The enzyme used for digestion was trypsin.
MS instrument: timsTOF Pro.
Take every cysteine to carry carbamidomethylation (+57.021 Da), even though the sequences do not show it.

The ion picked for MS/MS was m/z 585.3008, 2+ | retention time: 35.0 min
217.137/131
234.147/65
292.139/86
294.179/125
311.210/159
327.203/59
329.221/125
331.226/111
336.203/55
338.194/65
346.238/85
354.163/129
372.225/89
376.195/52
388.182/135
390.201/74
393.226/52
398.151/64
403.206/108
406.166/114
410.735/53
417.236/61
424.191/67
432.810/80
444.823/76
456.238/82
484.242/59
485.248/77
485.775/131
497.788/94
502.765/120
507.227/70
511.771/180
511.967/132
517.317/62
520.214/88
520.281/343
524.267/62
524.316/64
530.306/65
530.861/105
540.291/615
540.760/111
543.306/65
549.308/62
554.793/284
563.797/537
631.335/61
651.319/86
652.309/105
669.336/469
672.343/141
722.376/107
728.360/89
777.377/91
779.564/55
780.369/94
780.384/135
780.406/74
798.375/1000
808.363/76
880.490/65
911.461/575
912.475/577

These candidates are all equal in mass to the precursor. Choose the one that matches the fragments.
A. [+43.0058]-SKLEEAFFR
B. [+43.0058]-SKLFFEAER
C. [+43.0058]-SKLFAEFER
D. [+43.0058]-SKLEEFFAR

D, that is, [+43.0058]-SKLEEFFAR. b and y ions that find a matching peak: 7 for A, 6 for B, 6 for C and 9 for D.

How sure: high
Assigned peaks:
b3: 372.225
y3-NH3: 376.195
y3: 393.226
y7 2+: 456.238
b4-NH3: 484.242
y8-NH3 2+: 511.771
y8 2+: 520.281
y4: 540.291
y5-H2O: 651.319
y5-NH3: 652.309
y5: 669.336
b6: 777.377
y6-H2O: 780.369
y6: 798.375
y7: 911.461